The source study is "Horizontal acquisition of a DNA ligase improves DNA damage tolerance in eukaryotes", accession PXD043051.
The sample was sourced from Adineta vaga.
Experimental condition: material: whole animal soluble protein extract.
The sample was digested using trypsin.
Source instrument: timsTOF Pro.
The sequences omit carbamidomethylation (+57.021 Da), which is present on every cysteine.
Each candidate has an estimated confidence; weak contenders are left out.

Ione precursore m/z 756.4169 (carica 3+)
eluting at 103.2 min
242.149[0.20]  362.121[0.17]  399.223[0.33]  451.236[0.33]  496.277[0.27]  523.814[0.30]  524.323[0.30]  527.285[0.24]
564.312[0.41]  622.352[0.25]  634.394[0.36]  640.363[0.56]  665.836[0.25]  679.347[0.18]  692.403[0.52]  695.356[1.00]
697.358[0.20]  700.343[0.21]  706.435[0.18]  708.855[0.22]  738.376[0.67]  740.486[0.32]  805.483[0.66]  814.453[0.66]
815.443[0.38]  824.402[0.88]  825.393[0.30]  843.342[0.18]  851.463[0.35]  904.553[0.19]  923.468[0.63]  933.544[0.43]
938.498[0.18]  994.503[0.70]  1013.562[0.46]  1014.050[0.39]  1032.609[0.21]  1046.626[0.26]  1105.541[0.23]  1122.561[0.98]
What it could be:
1. LQPSTLPPVLVQAVEMIFER: 0.65
2. LQPSTLPPVLVQAVEMLFER: 0.35
Fragment matches under the best match:
y5	695.356
y9	1122.561
y6	824.402
y8	994.503
y14++	814.453
y7	923.468
b6	640.363
y18++	1013.562
b9	933.544
y4	564.312
PPVLVQ internal	634.394
y3	451.236
PSTL internal	399.223
PSTLP internal	496.277
b10	1046.626
b6-H2O	622.352
b5	527.285
y9-NH3	1105.541
b2	242.149